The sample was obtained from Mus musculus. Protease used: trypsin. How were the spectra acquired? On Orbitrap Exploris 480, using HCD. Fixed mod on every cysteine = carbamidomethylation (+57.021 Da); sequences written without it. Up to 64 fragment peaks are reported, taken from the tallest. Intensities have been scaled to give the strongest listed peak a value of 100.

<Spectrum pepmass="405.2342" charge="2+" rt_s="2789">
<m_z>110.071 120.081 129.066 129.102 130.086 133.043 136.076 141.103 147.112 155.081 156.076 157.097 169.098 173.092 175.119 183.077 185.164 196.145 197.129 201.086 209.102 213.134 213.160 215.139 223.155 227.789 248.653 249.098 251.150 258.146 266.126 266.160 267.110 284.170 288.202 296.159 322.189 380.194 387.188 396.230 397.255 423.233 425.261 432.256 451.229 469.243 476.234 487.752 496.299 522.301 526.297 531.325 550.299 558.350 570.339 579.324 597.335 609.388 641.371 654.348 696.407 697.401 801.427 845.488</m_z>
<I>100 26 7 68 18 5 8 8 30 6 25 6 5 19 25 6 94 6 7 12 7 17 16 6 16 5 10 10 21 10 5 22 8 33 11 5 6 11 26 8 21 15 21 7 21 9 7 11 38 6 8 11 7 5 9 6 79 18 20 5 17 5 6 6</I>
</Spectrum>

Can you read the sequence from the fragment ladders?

Neutral precursor mass: 808.454 Da, from m/z 405.2342 at charge 2+.

From a start of water plus a proton (19.018), the y ions read from the C-terminal end:
y1 175.119: +156.101 = R
y2 288.202: +113.083 = L/I
y3 425.261: +137.059 = H
y4 496.299: +71.038 = A
y5 609.388: +113.089 = L/I
MH+ - last y ion: 200.07 = tentatively A + E, order unknown

These singly charged ions give only part of the sequence: [gap 200.07]LAHLR. Any L could be I.

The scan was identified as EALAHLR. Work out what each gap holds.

The gap of 200.07 is EA, calculated 200.080.
Whole peptide: calculated 808.456 Da, measured 808.454.

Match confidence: 0.99
Annotation: 110.071 imm H | 496.299 y4 | 175.119 y1 | 425.261 y3 | 173.092 a2 | 609.388 y5 | 201.086 b2 | 288.202 y2 | 248.653 y4(2+) | 396.230 prec-H2O(2+) | 322.189 int LAH | 183.077 b2-H2O | 296.159 b3-H2O